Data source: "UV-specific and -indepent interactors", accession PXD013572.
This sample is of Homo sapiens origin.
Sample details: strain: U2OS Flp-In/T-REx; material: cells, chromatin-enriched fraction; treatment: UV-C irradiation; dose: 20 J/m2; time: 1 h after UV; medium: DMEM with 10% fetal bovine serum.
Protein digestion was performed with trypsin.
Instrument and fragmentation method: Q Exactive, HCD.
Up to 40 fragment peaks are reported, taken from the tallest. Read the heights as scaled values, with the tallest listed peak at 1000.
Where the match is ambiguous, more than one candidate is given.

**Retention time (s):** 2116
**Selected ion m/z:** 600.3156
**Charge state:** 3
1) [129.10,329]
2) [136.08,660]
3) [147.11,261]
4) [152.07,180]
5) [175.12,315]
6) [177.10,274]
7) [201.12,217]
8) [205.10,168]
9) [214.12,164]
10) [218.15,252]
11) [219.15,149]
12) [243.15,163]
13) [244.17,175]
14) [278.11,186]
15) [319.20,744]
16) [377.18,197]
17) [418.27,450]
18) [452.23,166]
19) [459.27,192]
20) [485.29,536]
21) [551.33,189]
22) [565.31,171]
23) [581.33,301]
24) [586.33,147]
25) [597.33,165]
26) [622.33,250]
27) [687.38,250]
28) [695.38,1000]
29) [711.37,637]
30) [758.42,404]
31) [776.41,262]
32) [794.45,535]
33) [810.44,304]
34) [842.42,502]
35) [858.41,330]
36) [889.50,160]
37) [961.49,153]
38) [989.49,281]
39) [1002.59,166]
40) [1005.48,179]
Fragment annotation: no ion series assigned
Peptide candidates: no reliable match
Precursor neutral mass: 1797.925 Da